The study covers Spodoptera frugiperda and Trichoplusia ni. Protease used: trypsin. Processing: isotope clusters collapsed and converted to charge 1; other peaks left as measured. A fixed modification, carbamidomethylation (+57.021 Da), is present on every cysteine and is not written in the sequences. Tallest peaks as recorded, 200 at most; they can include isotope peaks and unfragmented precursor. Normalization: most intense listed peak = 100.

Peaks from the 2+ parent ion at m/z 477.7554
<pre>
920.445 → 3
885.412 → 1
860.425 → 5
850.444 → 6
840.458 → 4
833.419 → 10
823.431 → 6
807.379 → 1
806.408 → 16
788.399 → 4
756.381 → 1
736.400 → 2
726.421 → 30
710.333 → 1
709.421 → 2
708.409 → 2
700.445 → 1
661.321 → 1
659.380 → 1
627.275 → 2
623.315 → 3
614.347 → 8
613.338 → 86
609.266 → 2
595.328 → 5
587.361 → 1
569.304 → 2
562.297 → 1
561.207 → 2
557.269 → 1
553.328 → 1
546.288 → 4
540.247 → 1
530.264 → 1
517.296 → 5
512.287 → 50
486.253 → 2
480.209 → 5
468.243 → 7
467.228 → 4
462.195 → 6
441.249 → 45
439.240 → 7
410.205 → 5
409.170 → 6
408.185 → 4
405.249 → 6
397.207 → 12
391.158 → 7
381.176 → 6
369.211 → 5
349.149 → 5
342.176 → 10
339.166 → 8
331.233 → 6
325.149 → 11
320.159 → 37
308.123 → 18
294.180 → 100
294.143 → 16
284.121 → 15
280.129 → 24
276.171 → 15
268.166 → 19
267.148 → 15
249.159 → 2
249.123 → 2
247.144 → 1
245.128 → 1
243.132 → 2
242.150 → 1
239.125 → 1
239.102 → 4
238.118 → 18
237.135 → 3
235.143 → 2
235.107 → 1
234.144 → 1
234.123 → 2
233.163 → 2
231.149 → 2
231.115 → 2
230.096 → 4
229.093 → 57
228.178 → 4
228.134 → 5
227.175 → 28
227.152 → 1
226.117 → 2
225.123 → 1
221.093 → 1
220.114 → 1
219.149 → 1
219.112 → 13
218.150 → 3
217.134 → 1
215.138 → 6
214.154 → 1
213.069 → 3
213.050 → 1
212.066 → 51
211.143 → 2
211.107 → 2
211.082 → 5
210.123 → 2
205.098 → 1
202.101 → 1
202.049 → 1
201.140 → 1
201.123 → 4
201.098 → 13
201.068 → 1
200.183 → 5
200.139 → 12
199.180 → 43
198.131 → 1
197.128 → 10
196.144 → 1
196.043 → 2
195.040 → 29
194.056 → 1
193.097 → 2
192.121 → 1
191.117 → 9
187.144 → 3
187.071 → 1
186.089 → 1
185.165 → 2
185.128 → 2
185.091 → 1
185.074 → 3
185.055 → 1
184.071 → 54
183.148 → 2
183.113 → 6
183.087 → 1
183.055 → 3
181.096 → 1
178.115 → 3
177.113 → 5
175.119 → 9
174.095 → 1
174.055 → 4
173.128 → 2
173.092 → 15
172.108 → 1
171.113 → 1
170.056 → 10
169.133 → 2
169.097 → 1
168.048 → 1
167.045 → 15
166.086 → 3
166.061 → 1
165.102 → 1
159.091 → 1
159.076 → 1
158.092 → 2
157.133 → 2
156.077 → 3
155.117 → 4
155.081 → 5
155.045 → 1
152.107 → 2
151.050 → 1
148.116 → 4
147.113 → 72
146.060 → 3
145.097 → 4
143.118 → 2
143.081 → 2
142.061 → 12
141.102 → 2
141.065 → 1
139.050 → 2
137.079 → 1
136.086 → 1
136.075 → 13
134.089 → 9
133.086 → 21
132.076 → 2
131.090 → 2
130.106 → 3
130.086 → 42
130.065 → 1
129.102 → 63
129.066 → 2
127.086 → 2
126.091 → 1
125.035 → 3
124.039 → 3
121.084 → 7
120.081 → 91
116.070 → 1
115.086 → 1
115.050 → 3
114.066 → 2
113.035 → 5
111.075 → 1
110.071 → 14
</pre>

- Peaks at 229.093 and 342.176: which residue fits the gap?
  Delta = 113.083; match: leucine or isoleucine (L/I) (residue mass 113.084).

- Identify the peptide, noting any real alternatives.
    NNLTAFFK, probability 99%

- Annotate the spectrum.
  {"147.113": "y1", "294.180": "y2", "441.249": "y3", "512.287": "y4", "613.338": "y5", "726.421": "y6", "840.458": "y7", "229.093": "b2", "342.176": "b3", "129.102": "y1-H2O", "130.086": "y1-NH3", "276.171": "y2-H2O", "595.328": "y5-H2O", "708.409": "y6-H2O", "823.431": "y7-NH3", "211.082": "b2-H2O", "212.066": "b2-NH3", "325.149": "b3-NH3", "201.098": "a2", "145.097": "internal-TA-CO", "155.081": "internal-TA-H2O", "173.092": "internal-TA", "187.144": "internal-LT-CO", "191.117": "internal-AF-CO", "197.128": "internal-LT-H2O", "200.139": "internal-NL-CO", "215.138": "internal-LT", "219.112": "internal-AF", "228.134": "internal-NL", "320.159": "internal-TAF", "467.228": "internal-TAFF", "120.081": "Imm-F", "121.084": "Imm-F isotope", "130.106": "y1-H2O isotope", "131.090": "y1-NH3 isotope", "148.116": "y1 isotope", "174.095": "internal-TA isotope", "192.121": "internal-AF-CO isotope", "198.131": "internal-LT-H2O isotope", "213.069": "b2-NH3 isotope", "220.114": "internal-AF isotope", "230.096": "b2 isotope"}

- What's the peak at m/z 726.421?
  m/z 726.421 is assigned as y6, that is, the last 6 residues (LTAFFK), charge 1+.

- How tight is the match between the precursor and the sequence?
  The expected m/z is 477.7558, making the error -0.9 ppm.